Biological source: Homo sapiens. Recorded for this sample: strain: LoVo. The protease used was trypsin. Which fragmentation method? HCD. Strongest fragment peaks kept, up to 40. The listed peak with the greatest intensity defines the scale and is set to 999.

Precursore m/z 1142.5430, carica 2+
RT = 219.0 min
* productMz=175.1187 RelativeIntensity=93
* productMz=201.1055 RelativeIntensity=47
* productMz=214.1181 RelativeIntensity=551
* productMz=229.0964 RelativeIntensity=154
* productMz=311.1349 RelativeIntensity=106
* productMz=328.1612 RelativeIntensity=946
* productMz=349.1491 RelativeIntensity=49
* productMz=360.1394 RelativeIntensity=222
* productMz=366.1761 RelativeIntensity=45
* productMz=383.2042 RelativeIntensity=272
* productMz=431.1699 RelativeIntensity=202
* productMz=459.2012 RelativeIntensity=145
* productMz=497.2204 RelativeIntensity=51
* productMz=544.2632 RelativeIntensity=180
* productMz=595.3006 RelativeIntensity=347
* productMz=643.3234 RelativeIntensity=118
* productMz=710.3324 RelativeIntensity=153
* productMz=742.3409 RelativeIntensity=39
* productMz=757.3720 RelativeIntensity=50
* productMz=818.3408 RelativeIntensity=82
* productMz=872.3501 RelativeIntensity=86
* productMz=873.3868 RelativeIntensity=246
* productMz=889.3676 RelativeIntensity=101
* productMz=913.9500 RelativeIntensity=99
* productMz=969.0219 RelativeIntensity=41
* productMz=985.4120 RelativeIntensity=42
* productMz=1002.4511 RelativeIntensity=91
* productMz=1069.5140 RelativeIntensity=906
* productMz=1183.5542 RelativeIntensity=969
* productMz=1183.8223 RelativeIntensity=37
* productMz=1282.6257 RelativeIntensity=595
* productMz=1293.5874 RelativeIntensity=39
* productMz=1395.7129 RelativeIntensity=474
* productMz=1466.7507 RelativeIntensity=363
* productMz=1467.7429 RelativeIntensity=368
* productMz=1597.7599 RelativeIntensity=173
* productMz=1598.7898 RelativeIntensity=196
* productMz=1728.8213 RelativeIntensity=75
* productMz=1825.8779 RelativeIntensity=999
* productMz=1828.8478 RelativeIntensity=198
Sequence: VNNMPMMALVNPVYDC[Carbamidomethyl]LFR
Confidence: 0.99
Mods: carbamidomethylation on C16; Error: +1.8 ppm; Matched intensity: 81%; Source protein: MIF4G domain-containing protein (MIF4GD, A9UHW6); Position in protein: 117-135; Order not shown by the fragments: V1-N2, P12-V13, C16-F18
What each peak is:
mz,ion
175.1187,y1
214.1181,b2
311.1349,b3-NH3
328.1612,b3
360.1394,int. MPM
459.2012,b4
544.2632,int. PMMAL
595.3006,y4
710.3324,y5
818.3408,b7
872.3501,b8-NH3
873.3868,y6
889.3676,b8
1002.4511,b9
1069.5140,y8
1183.5542,y9
1282.6257,y10
1395.7129,y11
1466.7507,y12
1467.7429,y12 isotope
1728.8213,y14
1825.8779,y15